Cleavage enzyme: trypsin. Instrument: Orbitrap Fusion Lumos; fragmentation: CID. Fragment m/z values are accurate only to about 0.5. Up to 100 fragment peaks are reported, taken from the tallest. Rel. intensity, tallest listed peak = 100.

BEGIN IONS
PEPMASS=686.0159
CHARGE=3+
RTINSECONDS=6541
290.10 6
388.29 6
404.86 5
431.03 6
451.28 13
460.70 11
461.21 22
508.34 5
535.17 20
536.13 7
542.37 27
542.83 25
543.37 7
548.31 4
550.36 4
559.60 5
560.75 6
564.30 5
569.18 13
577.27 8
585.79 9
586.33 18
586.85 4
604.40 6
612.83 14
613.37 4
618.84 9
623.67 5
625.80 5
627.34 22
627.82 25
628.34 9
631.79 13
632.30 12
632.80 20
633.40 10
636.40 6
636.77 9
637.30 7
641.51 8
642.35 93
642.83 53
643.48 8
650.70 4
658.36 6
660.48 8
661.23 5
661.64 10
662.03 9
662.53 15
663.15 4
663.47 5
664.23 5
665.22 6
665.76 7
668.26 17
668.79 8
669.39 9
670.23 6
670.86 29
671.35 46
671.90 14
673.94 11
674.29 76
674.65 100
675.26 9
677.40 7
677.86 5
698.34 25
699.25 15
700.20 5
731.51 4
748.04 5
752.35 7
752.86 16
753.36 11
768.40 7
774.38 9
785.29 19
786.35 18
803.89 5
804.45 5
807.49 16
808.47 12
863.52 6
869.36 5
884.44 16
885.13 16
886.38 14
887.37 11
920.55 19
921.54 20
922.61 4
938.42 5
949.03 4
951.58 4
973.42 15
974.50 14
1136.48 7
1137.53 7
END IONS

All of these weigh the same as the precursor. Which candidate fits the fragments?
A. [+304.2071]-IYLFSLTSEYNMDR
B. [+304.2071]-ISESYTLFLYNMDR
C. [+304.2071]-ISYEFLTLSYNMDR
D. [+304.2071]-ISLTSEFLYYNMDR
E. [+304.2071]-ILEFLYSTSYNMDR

The answer is E. Totals of matched b and y ions: 5 for A, 7 for B, 5 for C, 8 for D and 12 for E.

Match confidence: firm
Fragment ions: 290.10 [y2], 535.17 [y4], 698.34 [y5], 785.29 [y6], 886.38 [y7], 973.42 [y8], 1136.48 [y9], 569.18 [y9^2], 660.48 [b3], 807.49 [b4], 920.55 [b5], 586.33 [b7^2], 636.40 [b8^2], 884.44 [b12^2], 869.36 [y7-NH3], 642.35 [b3-H2O], 627.34 [b8-H2O^2], 671.35 [b9-H2O^2], 536.13 [y4 13C], 699.25 [y5 13C]